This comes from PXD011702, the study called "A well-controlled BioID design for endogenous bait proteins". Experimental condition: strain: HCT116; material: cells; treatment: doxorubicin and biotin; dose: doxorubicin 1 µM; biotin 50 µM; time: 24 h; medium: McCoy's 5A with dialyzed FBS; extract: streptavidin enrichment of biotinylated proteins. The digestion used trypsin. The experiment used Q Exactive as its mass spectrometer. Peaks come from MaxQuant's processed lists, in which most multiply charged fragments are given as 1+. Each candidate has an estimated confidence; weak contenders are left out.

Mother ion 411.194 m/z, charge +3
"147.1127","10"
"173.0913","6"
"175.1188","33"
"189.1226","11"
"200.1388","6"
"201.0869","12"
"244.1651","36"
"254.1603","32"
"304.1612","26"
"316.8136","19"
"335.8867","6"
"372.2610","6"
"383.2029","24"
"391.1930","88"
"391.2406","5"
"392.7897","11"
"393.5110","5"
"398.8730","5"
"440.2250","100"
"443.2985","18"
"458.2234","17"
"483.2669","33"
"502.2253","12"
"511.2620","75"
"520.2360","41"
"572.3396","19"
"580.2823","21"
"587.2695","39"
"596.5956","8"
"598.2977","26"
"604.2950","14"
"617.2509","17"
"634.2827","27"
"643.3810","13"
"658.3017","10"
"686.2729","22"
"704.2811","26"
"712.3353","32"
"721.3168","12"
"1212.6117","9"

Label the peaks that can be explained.
m/z 175.1188: y1+
m/z 304.1612: y2+
m/z 391.1930: y3+
m/z 520.2360: y4+
m/z 634.2827: y5+
m/z 721.3168: y6+
m/z 254.1603: b2+
m/z 383.2029: b3+
m/z 440.2250: b4+
m/z 511.2620: b5+
m/z 598.2977: b6+
m/z 712.3353: b7+
m/z 502.2253: y4-H2O+
m/z 617.2509: y5-NH3+
m/z 704.2811: y6-NH3+
m/z 580.2823: b6-H2O+
m/z 483.2669: a5+

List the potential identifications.
RPEGASNESER (prob. 99%)

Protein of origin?
Peroxisomal membrane protein PEX14 (PEX14, O75381), residues 366 to 376.